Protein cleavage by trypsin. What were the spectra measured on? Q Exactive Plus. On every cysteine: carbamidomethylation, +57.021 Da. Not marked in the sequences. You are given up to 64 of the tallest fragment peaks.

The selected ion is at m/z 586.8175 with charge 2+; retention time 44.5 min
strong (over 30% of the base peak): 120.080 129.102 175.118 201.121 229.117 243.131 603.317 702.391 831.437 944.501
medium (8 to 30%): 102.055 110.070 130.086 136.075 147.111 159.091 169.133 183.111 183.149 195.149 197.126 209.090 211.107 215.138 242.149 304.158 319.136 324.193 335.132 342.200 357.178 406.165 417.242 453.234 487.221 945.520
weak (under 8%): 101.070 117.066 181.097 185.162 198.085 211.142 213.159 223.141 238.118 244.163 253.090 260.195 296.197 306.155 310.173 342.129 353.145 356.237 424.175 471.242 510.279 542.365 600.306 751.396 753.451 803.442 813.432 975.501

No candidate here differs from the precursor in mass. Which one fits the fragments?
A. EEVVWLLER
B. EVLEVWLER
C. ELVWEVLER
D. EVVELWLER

Answer: B, EVLEVWLER. Matched b and y fragment ions: 3 for A, 9 for B, 6 for C and 5 for D.

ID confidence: 0.99
Fragment matches: 175.12 [y(1)+] | 304.16 [y(2)+] | 417.24 [y(3)+] | 603.32 [y(4)+] | 702.39 [y(5)+] | 831.44 [y(6)+] | 944.50 [y(7)+] | 229.12 [b(2)+] | 342.20 [b(3)+] | 471.24 [b(4)+] | 813.43 [y(6)-H2O+] | 211.11 [b(2)-H2O+] | 324.19 [b(3)-H2O+] | 453.23 [b(4)-H2O+] | 102.06 [a(1)+] | 201.12 [a(2)+] | 185.16 [internal VL-CO] | 213.16 [internal VL] | 215.14 [internal LE-CO] | 243.13 [internal LE] | 159.09 [Imm-W]